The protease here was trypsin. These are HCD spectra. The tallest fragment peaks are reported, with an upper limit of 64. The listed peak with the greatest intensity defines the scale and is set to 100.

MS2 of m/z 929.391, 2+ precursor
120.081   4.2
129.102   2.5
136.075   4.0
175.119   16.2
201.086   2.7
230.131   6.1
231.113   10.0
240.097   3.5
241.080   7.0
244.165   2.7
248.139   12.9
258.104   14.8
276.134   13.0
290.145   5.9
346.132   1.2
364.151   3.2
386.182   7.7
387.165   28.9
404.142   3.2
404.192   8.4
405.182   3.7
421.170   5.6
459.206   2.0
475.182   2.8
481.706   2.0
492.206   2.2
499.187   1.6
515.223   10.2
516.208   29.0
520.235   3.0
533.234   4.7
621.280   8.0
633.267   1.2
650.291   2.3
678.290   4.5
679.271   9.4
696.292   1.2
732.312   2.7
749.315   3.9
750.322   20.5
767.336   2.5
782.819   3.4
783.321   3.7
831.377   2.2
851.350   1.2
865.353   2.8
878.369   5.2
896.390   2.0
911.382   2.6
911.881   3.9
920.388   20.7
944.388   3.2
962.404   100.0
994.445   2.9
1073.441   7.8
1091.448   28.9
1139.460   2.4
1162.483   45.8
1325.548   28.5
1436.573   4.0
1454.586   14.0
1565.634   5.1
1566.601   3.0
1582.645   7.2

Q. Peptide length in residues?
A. The peptide has 15 residues.

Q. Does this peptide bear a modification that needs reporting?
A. Negative.

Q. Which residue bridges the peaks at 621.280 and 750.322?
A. Measured gap 129.042 versus residue mass 129.043: a match to glutamate (E).

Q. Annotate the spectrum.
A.
y1 175.12
y2 290.15
y4 520.24
y5 621.28
y6 750.32
y7 865.35
y8 962.40
y8^2 481.71
y9 1091.45
y10 1162.48
y11 1325.55
y12 1454.59
y13 1582.65
b2 276.13
b3 404.19
b4 533.23
b5 696.29
b6 767.34
y6-H2O 732.31
y8-H2O 944.39
y9-H2O 1073.44
y12-H2O 1436.57
y13-NH3 1565.63
y13-H2O^2 782.82
y13-NH3^2 783.32
b3-H2O 386.18
b3-NH3 387.17
b4-H2O 515.22
b4-NH3 516.21
b5-H2O 678.29
b5-NH3 679.27
b7-H2O 878.37
a2 248.14
precursor-H2O^2 920.39
internal AE 201.09
internal EYA 364.15
internal QEY 421.17
internal QEYA 492.21
F immonium 120.08
Y immonium 136.08

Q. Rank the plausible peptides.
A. QFQEYAEPDETTEDR - 99%

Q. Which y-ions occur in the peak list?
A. y1, y2, y4, y5, y6, y7, y8, y9, y10, y11, y12 and y13.

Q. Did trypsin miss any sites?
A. It has none.

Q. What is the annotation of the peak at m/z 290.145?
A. Identity of m/z 290.145: y2 - the last 2 residues (DR), charge 1+.

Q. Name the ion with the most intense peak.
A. m/z 962.404 represents y8, namely the last 8 residues (PDETTEDR), charge 1+.